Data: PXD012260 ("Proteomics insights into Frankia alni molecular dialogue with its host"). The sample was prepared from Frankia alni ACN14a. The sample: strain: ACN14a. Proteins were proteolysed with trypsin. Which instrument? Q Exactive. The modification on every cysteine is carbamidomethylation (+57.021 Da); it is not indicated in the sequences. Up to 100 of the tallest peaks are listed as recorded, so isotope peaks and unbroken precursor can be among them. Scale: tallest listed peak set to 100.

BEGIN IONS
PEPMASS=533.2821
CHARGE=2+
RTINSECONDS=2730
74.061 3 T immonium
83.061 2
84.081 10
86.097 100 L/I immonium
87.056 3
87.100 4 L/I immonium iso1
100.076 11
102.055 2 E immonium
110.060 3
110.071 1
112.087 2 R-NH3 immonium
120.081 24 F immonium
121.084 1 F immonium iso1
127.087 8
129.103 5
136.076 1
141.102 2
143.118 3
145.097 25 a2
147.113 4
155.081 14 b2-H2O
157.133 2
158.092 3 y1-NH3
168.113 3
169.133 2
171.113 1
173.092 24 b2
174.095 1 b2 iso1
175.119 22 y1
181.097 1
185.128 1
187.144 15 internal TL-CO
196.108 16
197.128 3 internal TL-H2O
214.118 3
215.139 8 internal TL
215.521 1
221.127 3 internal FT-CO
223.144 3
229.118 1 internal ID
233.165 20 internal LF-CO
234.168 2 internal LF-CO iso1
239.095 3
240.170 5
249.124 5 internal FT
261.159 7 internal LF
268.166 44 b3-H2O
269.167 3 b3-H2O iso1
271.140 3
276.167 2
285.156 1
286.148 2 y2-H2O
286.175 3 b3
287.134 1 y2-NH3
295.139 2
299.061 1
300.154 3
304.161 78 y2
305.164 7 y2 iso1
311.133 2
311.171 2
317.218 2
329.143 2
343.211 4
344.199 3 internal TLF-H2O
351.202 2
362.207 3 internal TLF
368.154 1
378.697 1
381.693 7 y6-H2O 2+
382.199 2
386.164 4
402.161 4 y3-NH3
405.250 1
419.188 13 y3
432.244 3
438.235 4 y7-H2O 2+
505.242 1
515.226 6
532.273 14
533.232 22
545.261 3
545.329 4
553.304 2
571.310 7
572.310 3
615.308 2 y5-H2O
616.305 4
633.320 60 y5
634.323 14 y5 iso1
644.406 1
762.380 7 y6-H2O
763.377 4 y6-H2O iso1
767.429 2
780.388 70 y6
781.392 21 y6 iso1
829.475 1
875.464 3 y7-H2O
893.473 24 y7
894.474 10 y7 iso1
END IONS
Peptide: ATLFTIDER
Probability: 99%
Formula: C47H76N12O16 | Theoretical neutral mass: 1064.5502 Da | Error: -0.5 ppm | Share of listed intensity explained: 77% | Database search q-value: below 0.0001 | Residues the ladder does not order: A1-T2, T5-I6
Probable co-eluting peptide: KAIEEPVNAVIDAVK, 3+, precursor 532.64. Ions: 147.113 y1, 317.218 y3, 432.244 y4, 545.329 y5, 571.310 b5, 767.429 b7, 829.475 y8